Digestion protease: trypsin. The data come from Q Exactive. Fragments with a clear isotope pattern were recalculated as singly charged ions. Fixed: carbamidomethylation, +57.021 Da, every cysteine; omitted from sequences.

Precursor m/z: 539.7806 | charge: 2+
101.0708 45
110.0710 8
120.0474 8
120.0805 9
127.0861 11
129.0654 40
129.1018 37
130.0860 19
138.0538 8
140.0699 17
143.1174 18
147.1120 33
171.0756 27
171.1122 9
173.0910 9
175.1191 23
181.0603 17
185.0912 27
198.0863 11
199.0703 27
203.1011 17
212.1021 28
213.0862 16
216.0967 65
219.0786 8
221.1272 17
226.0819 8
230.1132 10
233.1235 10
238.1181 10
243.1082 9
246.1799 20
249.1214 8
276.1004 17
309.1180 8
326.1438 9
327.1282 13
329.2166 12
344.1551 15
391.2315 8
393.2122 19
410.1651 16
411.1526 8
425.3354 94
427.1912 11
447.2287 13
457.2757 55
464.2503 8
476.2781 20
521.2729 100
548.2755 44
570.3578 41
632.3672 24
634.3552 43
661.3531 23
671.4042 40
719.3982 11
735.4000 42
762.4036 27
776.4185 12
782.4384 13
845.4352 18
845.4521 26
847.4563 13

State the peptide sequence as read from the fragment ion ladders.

Taking the precursor at m/z 539.7806 with its charge of 2+, we get a neutral mass of 1077.547 Da.

Here is the y series, read from the C-terminus and starting from water plus a proton (19.018):
y1 147.1120: +128.0942 = K
y2 246.1799: +99.0679 = V
y3 393.2122: +147.0323 = M(+15.99)
y4 464.2503: +71.0381 = A
y5 521.2729: +57.0226 = G
y6 634.3552: +113.0823 = L/I
y7 735.4000: +101.0448 = T
From the final y ion to the full peptide (MH+): 343.15 = a gap of unknown composition

In the b series, reading runs from the N-terminus and begins at a proton (1.007):
b2 216.0967: +215.0894 = a gap that fits N + T, or Q + S (order open)
b3 344.1551: +128.0584 = Q

Sequence with mass gaps: <215.0894>QTLGAM(+15.99)VK. Read L as L or I.

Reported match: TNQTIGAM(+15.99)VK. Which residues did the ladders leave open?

TN weighs 215.091, for the gap of 215.0894.
Calculated mass 1077.549 Da; observed 1077.547 Da.

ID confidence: 0.99
Annotated peaks:
* 101.0708 = imm(Q)
* 129.1018 = y1-H2O
* 130.0860 = y1-NH3
* 147.1120 = y1
* 198.0863 = b2-H2O
* 199.0703 = b2-NH3
* 216.0967 = b2
* 246.1799 = y2
* 276.1004 = int(GAM(+15.99))
* 326.1438 = b3-H2O
* 327.1282 = b3-NH3
* 329.2166 = y3-CH4SO
* 344.1551 = b3
* 393.2122 = y3
* 427.1912 = b4-H2O
* 447.2287 = y4-NH3
* 457.2757 = y5-CH4SO
* 464.2503 = y4
* 521.2729 = y5
* 570.3578 = y6-CH4SO
* 634.3552 = y6
* 671.4042 = y7-CH4SO
* 735.4000 = y7
* 845.4521 = y8-H2O